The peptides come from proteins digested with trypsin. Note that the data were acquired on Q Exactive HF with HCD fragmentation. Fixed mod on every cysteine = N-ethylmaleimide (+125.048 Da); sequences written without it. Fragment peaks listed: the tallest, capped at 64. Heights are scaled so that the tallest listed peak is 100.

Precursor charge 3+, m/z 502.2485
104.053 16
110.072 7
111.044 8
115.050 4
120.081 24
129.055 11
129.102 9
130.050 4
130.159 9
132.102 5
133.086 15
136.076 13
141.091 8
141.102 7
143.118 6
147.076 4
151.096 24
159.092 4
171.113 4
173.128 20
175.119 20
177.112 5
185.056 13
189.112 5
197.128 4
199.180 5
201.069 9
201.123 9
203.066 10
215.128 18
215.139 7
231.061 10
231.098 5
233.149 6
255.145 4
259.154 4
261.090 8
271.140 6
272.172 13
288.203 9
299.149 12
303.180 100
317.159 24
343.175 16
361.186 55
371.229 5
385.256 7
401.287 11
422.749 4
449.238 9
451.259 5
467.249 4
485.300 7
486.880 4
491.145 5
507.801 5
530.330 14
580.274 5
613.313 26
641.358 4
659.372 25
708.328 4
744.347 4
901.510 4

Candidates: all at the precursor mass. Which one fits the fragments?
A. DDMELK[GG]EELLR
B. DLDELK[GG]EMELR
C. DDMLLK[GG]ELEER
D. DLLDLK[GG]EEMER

A. Tally of matched b and y ions: 10 for A, 2 for B, 2 for C and 1 for D.

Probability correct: 99%
Peak annotations:
  104.053 immonium M
  175.119 y(1)+
  203.066 a(2)+
  231.061 b(2)+
  288.203 y(2)+
  401.287 y(3)+
  451.259 y(6)++
  491.145 b(4)+
  507.801 y(7)++
  530.330 y(4)+
  641.358 y(5)-H2O+
  659.372 y(5)+
  901.510 y(6)+